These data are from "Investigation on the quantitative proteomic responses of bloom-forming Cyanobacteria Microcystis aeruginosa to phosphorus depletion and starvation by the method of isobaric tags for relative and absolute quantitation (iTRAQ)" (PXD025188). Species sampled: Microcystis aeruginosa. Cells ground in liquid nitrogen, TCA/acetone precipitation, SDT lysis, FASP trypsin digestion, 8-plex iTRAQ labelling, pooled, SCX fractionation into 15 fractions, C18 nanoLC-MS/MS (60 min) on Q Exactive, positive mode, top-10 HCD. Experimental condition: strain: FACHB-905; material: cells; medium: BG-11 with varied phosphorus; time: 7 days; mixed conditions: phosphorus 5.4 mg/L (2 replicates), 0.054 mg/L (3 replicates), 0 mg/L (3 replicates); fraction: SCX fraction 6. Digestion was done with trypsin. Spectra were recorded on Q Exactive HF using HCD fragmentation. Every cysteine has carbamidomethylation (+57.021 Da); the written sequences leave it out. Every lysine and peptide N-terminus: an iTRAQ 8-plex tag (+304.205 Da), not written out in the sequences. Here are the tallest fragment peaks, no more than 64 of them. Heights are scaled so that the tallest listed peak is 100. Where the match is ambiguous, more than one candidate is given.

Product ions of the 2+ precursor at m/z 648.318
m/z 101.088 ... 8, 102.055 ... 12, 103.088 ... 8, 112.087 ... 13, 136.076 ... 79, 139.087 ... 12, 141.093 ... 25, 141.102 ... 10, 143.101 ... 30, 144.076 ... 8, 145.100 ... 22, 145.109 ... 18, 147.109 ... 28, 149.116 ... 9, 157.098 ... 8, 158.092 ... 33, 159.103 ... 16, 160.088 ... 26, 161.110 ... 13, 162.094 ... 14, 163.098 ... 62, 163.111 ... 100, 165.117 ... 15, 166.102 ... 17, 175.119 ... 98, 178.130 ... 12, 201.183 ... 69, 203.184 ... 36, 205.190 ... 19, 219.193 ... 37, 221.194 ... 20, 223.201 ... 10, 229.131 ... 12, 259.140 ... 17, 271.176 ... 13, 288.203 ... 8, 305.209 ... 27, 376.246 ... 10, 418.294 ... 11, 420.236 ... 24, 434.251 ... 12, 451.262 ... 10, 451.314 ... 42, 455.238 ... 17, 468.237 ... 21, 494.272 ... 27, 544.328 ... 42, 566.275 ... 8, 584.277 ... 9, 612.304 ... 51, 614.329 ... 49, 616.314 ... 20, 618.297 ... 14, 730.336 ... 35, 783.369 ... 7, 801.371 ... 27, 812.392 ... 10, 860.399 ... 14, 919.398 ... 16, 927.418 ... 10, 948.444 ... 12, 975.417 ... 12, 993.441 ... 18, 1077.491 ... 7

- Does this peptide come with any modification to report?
  Yes, it carries oxidation on M2.

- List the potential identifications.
  #1 DM[Oxidation]DYYLR: 0.90

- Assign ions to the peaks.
  175.119 y1, 288.203 y2, 451.262 y3, 614.329 y4, 420.236 b1, 158.092 y1-NH3, 271.176 y2-NH3, 812.392 y6-CH4SO, 616.314 precursor-CH4SO²⁺, 112.087 imm(R-NH3), 136.076 imm(Y)

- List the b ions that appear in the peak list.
  b1.